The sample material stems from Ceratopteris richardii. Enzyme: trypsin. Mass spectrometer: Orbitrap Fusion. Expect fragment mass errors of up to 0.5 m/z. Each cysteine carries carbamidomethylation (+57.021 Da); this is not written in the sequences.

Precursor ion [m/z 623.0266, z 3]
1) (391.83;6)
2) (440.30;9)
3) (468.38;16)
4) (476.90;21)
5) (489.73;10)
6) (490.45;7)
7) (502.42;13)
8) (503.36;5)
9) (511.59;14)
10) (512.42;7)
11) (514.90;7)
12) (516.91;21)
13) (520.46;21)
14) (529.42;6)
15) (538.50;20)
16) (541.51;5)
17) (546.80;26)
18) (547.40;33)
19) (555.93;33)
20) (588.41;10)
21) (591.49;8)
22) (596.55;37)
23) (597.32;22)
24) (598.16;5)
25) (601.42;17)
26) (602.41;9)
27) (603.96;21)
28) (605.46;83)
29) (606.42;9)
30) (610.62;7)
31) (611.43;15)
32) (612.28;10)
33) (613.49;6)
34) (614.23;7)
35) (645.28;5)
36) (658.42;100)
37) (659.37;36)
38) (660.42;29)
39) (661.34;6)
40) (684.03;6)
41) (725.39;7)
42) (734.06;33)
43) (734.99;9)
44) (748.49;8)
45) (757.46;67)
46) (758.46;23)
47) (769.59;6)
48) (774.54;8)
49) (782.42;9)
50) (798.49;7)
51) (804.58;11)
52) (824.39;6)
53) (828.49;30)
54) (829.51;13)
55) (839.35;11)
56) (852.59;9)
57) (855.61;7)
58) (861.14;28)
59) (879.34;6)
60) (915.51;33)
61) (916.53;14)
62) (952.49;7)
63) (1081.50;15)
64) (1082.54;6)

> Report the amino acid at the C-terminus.
K (lysine).

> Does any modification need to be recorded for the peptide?
None to report.

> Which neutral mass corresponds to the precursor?
Mass (neutral) 1866.058 Da, computed as (m/z − 1.00728) × 3.

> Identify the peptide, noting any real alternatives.
KPNTNGLNLSAVGVELLK
Assignment confidence: high, 99%

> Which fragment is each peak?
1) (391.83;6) n/a
2) (440.30;9) n/a
3) (468.38;16) n/a
4) (476.90;21) b_9^2
5) (489.73;10) n/a
6) (490.45;7) n/a
7) (502.42;13) y_4
8) (503.36;5) y_4 iso1
9) (511.59;14) n/a
10) (512.42;7) n/a
11) (514.90;7) y_10^2
12) (516.91;21) n/a
13) (520.46;21) b_10^2
14) (529.42;6) n/a
15) (538.50;20) n/a
16) (541.51;5) n/a
17) (546.80;26) b_11-H2O^2
18) (547.40;33) n/a
19) (555.93;33) b_11^2
20) (588.41;10) n/a
21) (591.49;8) n/a
22) (596.55;37) b_12-H2O^2
23) (597.32;22) n/a
24) (598.16;5) n/a
25) (601.42;17) y_5
26) (602.41;9) y_5 iso1
27) (603.96;21) n/a
28) (605.46;83) b_12^2
29) (606.42;9) n/a
30) (610.62;7) n/a
31) (611.43;15) n/a
32) (612.28;10) n/a
33) (613.49;6) n/a
34) (614.23;7) n/a
35) (645.28;5) n/a
36) (658.42;100) y_6
37) (659.37;36) y_6 iso1
38) (660.42;29) n/a
39) (661.34;6) n/a
40) (684.03;6) n/a
41) (725.39;7) b_7
42) (734.06;33) n/a
43) (734.99;9) n/a
44) (748.49;8) n/a
45) (757.46;67) y_7
46) (758.46;23) y_7 iso1
47) (769.59;6) n/a
48) (774.54;8) n/a
49) (782.42;9) n/a
50) (798.49;7) n/a
51) (804.58;11) b_16^2
52) (824.39;6) n/a
53) (828.49;30) y_8
54) (829.51;13) y_8 iso1
55) (839.35;11) b_8
56) (852.59;9) n/a
57) (855.61;7) n/a
58) (861.14;28) b_17^2 or y_17-H2O^2
59) (879.34;6) n/a
60) (915.51;33) y_9
61) (916.53;14) y_9 iso1
62) (952.49;7) b_9
63) (1081.50;15) n/a
64) (1082.54;6) n/a

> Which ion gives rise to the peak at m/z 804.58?
The peak at m/z 804.58 is b_16^2: the first 16 residues (KPNTNGLNLSAVGVEL), charge 2+.

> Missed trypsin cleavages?
No, none.

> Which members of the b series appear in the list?
b7, b8, b9, b10, b11, b12 and b16.